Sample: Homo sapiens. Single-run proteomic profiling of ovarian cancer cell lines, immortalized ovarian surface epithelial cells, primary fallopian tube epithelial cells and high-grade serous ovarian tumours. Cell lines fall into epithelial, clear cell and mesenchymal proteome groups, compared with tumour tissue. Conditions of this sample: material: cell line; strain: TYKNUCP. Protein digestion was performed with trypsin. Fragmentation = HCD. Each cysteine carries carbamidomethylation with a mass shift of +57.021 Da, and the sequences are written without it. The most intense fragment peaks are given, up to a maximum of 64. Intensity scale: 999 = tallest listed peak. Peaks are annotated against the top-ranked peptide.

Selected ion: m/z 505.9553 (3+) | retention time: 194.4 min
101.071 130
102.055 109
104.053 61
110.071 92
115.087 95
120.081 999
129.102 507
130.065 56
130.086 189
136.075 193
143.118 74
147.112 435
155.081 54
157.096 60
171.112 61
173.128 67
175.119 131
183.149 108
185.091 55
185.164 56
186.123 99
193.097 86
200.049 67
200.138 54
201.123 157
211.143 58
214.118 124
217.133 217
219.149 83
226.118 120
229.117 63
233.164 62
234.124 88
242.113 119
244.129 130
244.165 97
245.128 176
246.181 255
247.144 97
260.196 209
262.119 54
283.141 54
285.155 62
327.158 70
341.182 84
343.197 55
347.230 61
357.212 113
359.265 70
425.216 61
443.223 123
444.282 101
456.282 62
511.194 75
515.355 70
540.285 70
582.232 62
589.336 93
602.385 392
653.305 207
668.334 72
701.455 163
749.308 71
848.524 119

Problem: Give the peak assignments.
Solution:
147.112: y1
246.181: y2
359.265: y3
515.355: y5
602.385: y6
701.455: y7
848.524: y8
214.118: b2
285.155: b3
443.223: b5
668.334: b7
129.102: y1-H2O
130.086: y1-NH3
425.216: b5-H2O
186.123: a2
226.118: internal-VSG-H2O
244.129: internal-VSG
283.141: internal-GPQ
343.197: internal-VSGV
357.212: internal-SGVI
101.071: immonium Q
120.081: immonium F

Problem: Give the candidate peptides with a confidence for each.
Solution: VNATGPQFVSGVIVK
Est. probability: 99%

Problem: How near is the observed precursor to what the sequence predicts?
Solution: That is an error of -1.1 ppm, since the calculated m/z is 505.9558.

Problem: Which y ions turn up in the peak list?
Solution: y1, y2, y3, y5, y6, y7 and y8.

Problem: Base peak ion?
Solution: Identity of m/z 120.081: immonium F - the immonium ion of phenylalanine.